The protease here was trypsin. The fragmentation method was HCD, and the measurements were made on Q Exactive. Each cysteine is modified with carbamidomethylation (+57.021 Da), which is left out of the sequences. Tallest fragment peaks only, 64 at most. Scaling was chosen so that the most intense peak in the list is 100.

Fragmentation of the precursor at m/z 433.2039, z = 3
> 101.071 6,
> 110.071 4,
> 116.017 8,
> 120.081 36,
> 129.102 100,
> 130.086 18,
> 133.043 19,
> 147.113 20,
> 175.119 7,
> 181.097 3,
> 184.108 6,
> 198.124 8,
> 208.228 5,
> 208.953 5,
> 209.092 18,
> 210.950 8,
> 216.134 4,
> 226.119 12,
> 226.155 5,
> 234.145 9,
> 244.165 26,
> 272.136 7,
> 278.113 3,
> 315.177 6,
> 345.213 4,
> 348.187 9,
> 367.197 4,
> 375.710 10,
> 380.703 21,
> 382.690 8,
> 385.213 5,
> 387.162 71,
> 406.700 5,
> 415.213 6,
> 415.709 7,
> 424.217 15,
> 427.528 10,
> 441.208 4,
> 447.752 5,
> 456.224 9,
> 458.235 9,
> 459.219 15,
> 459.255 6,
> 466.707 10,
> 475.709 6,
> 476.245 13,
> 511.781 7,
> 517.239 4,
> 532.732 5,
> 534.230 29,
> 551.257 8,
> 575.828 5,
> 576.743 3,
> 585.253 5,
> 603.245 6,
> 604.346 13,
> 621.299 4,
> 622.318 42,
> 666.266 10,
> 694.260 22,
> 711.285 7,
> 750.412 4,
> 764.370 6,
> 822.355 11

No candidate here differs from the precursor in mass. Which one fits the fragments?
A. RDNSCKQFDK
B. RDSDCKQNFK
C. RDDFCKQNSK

RDDFCKQNSK (C). How many b and y ions match? 2 for A, 2 for B and 15 for C.

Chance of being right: 99%
Peaks accounted for:
101.071 Imm-Q
120.081 Imm-F
129.102 y1-H2O
130.086 y1-NH3
133.043 Imm-C(cam)
147.113 y1
216.134 y2-H2O
234.145 y2
272.136 b2
348.187 y3
382.690 y6²⁺
387.162 b3
427.528 parent-NH3³⁺
456.224 y7²⁺
458.235 y4-H2O
459.219 y4-NH3
466.707 b7-H2O²⁺
475.709 b7²⁺
476.245 y4
532.732 b8²⁺
534.230 b4
604.346 y5
666.266 a5
694.260 b5
764.370 y6
822.355 b6